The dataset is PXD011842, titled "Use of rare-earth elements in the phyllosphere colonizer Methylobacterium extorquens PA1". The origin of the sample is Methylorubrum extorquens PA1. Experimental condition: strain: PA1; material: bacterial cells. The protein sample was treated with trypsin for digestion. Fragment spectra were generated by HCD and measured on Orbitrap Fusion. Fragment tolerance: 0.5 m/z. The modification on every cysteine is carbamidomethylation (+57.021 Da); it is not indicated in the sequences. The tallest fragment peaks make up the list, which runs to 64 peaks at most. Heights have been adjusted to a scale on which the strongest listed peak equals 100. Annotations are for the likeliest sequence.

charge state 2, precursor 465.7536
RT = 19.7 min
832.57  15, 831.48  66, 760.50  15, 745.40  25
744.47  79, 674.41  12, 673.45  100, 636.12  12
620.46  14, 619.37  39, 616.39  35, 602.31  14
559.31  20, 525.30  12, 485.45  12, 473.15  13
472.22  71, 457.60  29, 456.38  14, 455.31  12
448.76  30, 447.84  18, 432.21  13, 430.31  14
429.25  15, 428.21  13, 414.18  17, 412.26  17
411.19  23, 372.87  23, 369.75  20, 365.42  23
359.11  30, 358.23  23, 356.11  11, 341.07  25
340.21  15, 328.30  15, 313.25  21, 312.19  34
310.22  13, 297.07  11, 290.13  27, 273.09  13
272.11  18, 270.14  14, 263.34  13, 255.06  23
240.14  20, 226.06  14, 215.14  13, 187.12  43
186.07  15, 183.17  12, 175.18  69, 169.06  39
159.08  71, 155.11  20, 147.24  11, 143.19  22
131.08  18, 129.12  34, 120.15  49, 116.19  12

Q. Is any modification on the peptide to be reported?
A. None.

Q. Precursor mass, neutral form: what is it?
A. From (m/z − 1.00728) × 2 we get 929.493 Da.

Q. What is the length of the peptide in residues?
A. Residue count: 10.

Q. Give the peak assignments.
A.
175.18: y1 +R
272.11: y2 +P
359.11: y3 +S
472.22: y4 +L
559.31: y5 +S
616.39: y6 +G
673.45: y7 +G
744.47: y8 +A
372.87: y8++
831.48: y9 +S
187.12: b2 +VS
455.31: y4-NH3
169.06: b2-H2O
240.14: b3-H2O
159.08: a2
473.15: y4 iso1
674.41: y7 iso1
745.40: y8 iso1
832.57: y9 iso1

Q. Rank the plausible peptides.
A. VSAGGSLSPR (99%)

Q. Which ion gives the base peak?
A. m/z 673.45 is labelled y7, which refers to the last 7 residues (GGSLSPR), charge 1+.